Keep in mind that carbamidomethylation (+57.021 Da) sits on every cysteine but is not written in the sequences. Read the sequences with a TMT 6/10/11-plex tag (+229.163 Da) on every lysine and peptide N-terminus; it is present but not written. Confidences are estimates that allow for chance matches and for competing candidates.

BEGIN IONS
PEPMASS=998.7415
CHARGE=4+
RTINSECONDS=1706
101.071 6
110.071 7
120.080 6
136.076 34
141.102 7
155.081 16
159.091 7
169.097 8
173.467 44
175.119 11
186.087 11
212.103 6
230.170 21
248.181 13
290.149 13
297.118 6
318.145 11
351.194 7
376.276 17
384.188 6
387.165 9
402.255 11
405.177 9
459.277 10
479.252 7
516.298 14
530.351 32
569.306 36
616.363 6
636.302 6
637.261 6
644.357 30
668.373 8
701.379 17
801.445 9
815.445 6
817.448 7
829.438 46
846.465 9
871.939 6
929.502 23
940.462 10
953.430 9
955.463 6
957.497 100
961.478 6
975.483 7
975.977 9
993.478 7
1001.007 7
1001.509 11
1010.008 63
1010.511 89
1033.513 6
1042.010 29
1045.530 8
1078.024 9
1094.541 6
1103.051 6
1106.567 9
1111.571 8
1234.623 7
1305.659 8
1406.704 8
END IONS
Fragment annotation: 957.497 (b8) | 1010.511 (y19-CH4SO++ M+1) | 1010.008 (y19-CH4SO++) | 829.438 (b7) | 569.306 (y5) | 136.076 (Imm-Y) | 644.357 (b5) | 1042.010 (y19++) | 929.502 (a8) | 230.170 (cleaved tag) | 701.379 (b6) | 155.081 (int. PG) | 516.298 (b4) | 186.087 (int. GQ) | 402.255 (b2) | 318.145 (int. PGY) | 175.119 (y1) | 459.277 (b3) | 940.462 (b8-NH3) | 405.177 (int. PGYS) | 1106.567 (y10) | 801.445 (a7) | 169.097 (int. AP) | 1406.704 (y13) | 668.373 (y6) | 1305.659 (y12) | 1111.571 (b10) | 110.071 (Imm-H) | 141.102 (int. AP-CO) | 1234.623 (y11) | 993.478 (y18++) | 120.080 (Imm-F) | 616.363 (a5) | 961.478 (y18-CH4SO++) | 815.445 (y7) | 101.071 (Imm-Q) | 384.188 (y3-NH3) | 1094.541 (b10-NH3)
Sequences that fit:
#1 TAGGQGQQPGYSSYLNAPPM[Oxidation]PTHTAQSGFFVPAPER (confidence 98%)
Molecular formula: C174[13C]4H264N47[15N]O55S; Intensity explained: 72%; Bonds covered: 18 of 35; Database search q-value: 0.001

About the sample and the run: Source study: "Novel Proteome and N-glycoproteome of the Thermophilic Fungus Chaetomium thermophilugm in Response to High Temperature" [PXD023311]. The sample was taken from Thermochaetoides thermophila. Sample conditions: strain: CGMCC 3.17990; material: mycelium; medium: CCM medium; time: 3 days growth; temperature: 30, 50 and 55 °C mixed in one TMT set; fraction: 3. Digestion was done with trypsin. How were the spectra acquired? On Q Exactive Plus, using HCD.